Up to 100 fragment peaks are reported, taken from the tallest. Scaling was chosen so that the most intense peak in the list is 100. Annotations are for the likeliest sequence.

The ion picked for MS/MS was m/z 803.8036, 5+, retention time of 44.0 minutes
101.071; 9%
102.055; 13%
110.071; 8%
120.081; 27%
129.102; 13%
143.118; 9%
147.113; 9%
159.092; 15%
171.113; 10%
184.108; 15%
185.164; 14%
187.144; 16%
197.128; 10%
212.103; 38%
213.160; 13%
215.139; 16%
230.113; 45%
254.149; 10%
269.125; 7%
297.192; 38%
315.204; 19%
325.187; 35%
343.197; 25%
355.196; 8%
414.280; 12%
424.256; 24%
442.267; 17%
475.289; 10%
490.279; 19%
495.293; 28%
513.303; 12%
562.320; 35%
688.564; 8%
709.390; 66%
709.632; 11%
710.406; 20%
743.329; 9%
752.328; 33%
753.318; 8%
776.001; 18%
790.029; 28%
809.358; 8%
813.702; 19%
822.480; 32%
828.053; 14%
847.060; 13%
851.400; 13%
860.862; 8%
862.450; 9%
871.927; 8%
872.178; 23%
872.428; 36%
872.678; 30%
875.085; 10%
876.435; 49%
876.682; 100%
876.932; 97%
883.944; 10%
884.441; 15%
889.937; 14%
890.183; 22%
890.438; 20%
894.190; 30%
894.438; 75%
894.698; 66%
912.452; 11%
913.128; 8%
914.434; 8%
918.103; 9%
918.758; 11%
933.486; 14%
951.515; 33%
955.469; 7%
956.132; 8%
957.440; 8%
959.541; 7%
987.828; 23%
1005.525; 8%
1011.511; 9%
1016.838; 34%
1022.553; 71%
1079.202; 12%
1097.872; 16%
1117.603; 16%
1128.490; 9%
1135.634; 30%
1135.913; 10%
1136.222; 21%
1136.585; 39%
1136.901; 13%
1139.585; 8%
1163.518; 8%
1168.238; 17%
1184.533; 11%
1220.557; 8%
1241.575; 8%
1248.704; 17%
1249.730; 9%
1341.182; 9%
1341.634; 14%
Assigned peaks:
- a2, 101.071
- E immonium, 102.055
- H immonium, 110.071
- F immonium, 120.081
- y1-H2O, 129.102
- y1, 147.113
- W immonium, 159.092
- b3-H2O, 212.103
- b3, 230.113
- int(PNG), 269.125
- a4, 315.204
- b4-H2O, 325.187
- b4, 343.197
- y6++, 355.196
- b5-H2O, 424.256
- b5, 442.267
- y4, 475.289
- b6-H2O, 495.293
- b6, 513.303
- y5, 562.320
- y6, 709.390
- y7, 822.480
- y24+++, 912.452
- y8, 951.515
- y25+++, 955.469
- y26+++, 987.828
- y9-NH3, 1005.525
- y27+++, 1016.838
- y9, 1022.553
- y29+++, 1097.872
- y10, 1135.634
- y31+++, 1168.238
- y11, 1248.704
Hits:
1. AGTLVAPNGWSPEHGPREDGVMHDQQLIAELFSNTIK [50%]
2. AGTLVAPNGWSPEHGPREDGVMHDQQIIAELFSNTIK [50%]
Mass alone cannot separate the I and L versions.
Measured neutral mass: 4013.982 Da

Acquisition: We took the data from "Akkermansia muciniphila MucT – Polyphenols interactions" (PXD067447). Organism: Akkermansia muciniphila ATCC BAA-835. The sample was digested using trypsin. Instrument: Orbitrap Exploris 480; fragmentation: HCD.